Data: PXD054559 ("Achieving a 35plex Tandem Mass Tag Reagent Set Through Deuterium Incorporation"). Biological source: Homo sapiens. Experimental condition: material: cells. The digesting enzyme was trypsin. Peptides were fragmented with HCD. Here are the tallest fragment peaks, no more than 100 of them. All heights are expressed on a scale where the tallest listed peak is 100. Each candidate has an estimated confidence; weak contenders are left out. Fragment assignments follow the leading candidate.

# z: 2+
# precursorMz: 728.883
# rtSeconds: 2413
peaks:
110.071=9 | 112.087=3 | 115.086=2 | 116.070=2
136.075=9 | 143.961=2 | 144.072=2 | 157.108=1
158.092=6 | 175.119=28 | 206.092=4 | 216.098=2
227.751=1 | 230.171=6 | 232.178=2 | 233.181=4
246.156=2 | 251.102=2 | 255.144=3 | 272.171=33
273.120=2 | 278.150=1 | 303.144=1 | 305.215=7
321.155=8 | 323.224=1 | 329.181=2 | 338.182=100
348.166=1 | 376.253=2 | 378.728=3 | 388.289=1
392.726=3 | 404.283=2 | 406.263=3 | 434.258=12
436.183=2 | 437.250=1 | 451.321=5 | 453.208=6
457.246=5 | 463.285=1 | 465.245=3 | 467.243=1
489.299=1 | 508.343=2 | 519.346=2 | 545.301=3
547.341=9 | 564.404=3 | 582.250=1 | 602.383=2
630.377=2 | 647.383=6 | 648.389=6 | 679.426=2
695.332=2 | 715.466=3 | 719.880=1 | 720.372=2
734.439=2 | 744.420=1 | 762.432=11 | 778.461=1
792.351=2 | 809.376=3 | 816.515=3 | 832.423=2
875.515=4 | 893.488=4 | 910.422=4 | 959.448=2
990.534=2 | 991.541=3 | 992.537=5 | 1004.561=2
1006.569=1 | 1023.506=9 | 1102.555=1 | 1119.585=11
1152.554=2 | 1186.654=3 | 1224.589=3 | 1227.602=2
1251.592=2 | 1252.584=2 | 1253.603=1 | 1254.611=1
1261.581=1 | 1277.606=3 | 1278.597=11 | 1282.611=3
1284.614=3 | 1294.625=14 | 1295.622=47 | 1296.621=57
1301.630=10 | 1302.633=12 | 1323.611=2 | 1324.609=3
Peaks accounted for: 112.087 imm(R-NH3) | 136.075 imm(Y) | 157.108 y1-H2O | 158.092 y1-NH3 | 175.119 y1 | 216.098 internal TN | 305.215 whole tag | 321.155 y2-NH3 | 329.181 internal ITN | 338.182 y2 | 348.166 y5 2+ | 406.263 a1 | 434.258 b1 | 436.183 y3-NH3 | 453.208 y3 | 519.346 a2 | 547.341 b2 | 582.250 y4 | 630.377 b3-H2O | 648.389 b3 | 695.332 y5 | 719.880 prec-H2O 2+ | 720.372 prec-NH3 2+ | 734.439 a4 | 744.420 b4-H2O | 762.432 b4 | 792.351 y6-NH3 | 809.376 y6 | 875.515 b5 | 910.422 y7 | 1004.561 b6 | 1023.506 y8 | 1102.555 b7-NH3 | 1119.585 b7
Assignment: [TMTpro]-EITNLEDYR
Confidence in the match: 0.99
Mods: a TMTpro tag on the N-terminus; Molecular formula: C57[13C]7H102N14[15N]2O22; Calculated monoisotopic mass: 1455.7530 Da; Matched intensity: 44%; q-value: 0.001; Source protein: Acidic leucine-rich nuclear phosphoprotein 32 family member E (ANP32E, Q9BTT0); Observed mass: 1455.751 Da